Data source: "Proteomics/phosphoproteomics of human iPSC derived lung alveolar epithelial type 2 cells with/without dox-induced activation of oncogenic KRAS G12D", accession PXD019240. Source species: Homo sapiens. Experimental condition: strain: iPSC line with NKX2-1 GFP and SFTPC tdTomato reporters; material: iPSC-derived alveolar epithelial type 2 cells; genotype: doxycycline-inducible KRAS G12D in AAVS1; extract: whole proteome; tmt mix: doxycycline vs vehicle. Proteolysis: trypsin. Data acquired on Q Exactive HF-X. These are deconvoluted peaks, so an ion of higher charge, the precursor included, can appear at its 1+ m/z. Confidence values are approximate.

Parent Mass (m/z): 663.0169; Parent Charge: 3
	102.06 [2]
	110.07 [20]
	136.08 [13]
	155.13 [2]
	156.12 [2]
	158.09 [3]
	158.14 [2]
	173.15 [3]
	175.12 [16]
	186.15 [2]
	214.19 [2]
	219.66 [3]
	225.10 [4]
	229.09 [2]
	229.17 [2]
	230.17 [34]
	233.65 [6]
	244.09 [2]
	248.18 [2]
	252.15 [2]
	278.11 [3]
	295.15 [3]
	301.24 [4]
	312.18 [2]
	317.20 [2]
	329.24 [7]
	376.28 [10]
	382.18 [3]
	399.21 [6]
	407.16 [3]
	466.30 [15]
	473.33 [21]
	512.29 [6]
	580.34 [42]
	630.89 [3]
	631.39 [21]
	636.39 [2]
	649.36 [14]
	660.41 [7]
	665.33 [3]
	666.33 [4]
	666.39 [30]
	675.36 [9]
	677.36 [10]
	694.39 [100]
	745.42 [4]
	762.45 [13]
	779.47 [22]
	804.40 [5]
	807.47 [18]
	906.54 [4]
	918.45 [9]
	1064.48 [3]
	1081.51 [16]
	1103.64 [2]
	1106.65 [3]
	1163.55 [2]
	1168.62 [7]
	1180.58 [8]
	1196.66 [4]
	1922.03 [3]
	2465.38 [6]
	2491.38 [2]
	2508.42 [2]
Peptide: [+229.1629]-VHNNIVYNEYISHR
Reliability: 99%
Formula: C86[13C]4H136N25[15N]O25 | Monoisotopic mass: 1986.0274 Da | Precursor error: +0.7 ppm | Intensity explained: 74% | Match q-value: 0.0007 | Source protein: DNA/RNA-binding protein KIN17 (KIN, O60870) | Residues: 89-102 | Protein's organism: Homo sapiens | Observed mass: 1986.029 Da | Residues whose order the peaks leave open: none
Interpreted peaks:
- 102.06: immonium E
- 110.07: immonium H
- 136.08: immonium Y
- 158.09: y1-NH3
- 175.12: y1
- 225.10: int. SH
- 229.09: int. NN
- 230.17: cleaved tag
- 233.65: b2++
- 244.09: int. NE
- 278.11: int. YN
- 295.15: y2-NH3
- 301.24: a1
- 312.18: y2
- 329.24: b1
- 382.18: y3-NH3
- 399.21: y3
- 407.16: int. YNE
- 466.30: b2
- 512.29: y4
- 580.34: b3
- 666.39: a4
- 675.36: y5
- 677.36: b4-NH3
- 694.39: b4
- 779.47: a5
- 804.40: y6
- 807.47: b5
- 906.54: b6
- 918.45: y7
- 1064.48: y8-NH3
- 1081.51: y8
- 1163.55: y9-NH3
- 1180.58: y9